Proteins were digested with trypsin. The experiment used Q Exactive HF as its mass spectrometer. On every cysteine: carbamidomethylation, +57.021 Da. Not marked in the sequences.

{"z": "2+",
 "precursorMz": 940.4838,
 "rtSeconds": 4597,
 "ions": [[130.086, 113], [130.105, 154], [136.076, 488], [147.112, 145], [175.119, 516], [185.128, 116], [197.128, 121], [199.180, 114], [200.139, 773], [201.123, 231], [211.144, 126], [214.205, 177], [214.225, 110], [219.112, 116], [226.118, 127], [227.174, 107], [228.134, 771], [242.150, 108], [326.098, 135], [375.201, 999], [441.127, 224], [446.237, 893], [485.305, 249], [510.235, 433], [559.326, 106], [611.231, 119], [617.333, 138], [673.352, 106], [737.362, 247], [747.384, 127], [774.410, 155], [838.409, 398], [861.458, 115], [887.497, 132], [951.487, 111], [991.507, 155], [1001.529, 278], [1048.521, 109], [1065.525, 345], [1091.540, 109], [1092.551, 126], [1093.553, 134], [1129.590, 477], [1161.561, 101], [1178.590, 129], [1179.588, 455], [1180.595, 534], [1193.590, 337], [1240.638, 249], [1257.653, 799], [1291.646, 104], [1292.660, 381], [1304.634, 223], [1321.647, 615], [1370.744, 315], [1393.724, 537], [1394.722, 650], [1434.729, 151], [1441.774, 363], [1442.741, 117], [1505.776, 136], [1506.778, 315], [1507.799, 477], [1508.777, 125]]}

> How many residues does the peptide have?
It has 16 residues.

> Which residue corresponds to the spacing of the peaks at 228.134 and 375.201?
The interval measures 147.067 and matches phenylalanine (F), residue mass 147.068.

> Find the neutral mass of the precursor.
1878.953 Da, where the mass equals 2 times (m/z − 1.00728).

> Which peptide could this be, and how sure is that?
NLFAIQQNLTNITM(+15.99)SR (0.90)

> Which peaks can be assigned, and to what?
y(1) (175.119), y(4) (510.235), y(6) (737.362), y(7) (838.409), y(8) (951.487), y(9) (1065.525), y(10) (1193.590), y(11) (1321.647), y(12) (1434.729), y(13) (1505.776), b(2) (228.134), b(3) (375.201), b(4) (446.237), b(5) (559.326), b(11) (1257.653), b(12) (1370.744), y(7)-CH4SO (774.410), y(8)-CH4SO (887.497), y(9)-CH4SO (1001.529), y(9)-NH3 (1048.521), y(10)-CH4SO (1129.590), y(11)-NH3 (1304.634), y(13)-CH4SO (1441.774), b(11)-NH3 (1240.638), a(2) (200.139), int AI (185.128), int FA (219.112), int IQ (242.150)

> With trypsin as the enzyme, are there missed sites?
Zero.

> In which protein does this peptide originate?
Exocyst complex component Sec8 (DPMN_167707, A0A9D4F515), residues 484 to 499.

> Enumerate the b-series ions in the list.
b2, b3, b4, b5, b11 and b12.

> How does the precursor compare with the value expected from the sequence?
Theoretical m/z 940.4884; mass error -4.9 ppm.